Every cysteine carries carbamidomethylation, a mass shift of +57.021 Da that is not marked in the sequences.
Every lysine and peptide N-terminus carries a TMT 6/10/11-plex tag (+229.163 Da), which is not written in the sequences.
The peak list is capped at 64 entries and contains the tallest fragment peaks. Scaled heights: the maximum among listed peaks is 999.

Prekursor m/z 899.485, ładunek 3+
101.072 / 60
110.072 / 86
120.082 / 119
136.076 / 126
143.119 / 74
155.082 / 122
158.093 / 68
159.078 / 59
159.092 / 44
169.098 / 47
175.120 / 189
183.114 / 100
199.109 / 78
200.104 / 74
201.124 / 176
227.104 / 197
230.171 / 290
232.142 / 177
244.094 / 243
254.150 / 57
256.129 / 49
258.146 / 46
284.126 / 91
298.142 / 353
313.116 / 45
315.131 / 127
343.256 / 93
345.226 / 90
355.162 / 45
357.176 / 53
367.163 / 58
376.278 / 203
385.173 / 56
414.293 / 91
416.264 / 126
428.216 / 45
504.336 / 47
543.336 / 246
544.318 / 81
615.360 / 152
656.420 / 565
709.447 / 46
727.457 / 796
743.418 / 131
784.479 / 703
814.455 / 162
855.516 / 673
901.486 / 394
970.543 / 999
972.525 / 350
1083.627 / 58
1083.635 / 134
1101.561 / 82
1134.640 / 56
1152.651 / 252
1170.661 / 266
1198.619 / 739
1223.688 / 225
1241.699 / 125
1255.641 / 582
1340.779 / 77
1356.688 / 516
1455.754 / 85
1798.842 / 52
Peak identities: {"175.120": "y1", "232.142": "y2", "345.226": "y3", "416.264": "y4", "544.318": "y5", "615.360": "y6", "743.418": "y7", "814.455": "y8", "901.486": "y9", "972.525": "y10", "1101.561": "y11", "1198.619": "y12", "1255.641": "y13", "1356.688": "y14", "1455.754": "y15", "343.256": "b1", "414.293": "b2", "543.336": "b3", "656.420": "b4", "727.457": "b5", "784.479": "b6", "855.516": "b7", "970.543": "b8", "1083.627": "b9", "1170.661": "b10", "1241.699": "b11", "1340.779": "b12", "158.093": "y1-NH3", "709.447": "b5-H2O", "1152.651": "b10-H2O", "1223.688": "b11-H2O", "155.082": "internal GP", "159.078": "internal SA", "183.114": "internal LS-H2O", "199.109": "internal PE-CO", "200.104": "internal AQ", "201.124": "internal LS", "227.104": "internal PE", "244.094": "internal GAD", "256.129": "internal TGP", "258.146": "internal SAV", "284.126": "internal GPE", "298.142": "internal PEA", "315.131": "internal AGAD", "355.162": "internal GPEA", "357.176": "internal GADL", "385.173": "internal TGPE", "101.072": "Imm-Q", "230.171": "whole tag"}
Potential peptides:
#1 LAELAGADLSAVTGPEASAQAQALGR | 99%
Mods: only the fixed ones | Theoretical neutral mass: 2695.4344 Da | Backbone bonds with an ion: 25 of 25 | Protein match: Arginine--tRNA ligase (argS, Q0KFB0) | Location: 492-517 | Observed mass: 2695.433 Da | Residues the ladder does not order: none

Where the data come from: The sample was prepared from Cupriavidus necator H16. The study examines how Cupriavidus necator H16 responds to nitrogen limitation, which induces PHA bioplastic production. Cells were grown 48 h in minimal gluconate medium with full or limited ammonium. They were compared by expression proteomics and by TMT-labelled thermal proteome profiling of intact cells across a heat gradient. Sample details: strain: H16; material: cells. For digestion, trypsin was used. Source instrument: Q Exactive. Peaks come from MaxQuant's processed lists, in which most multiply charged fragments are given as 1+.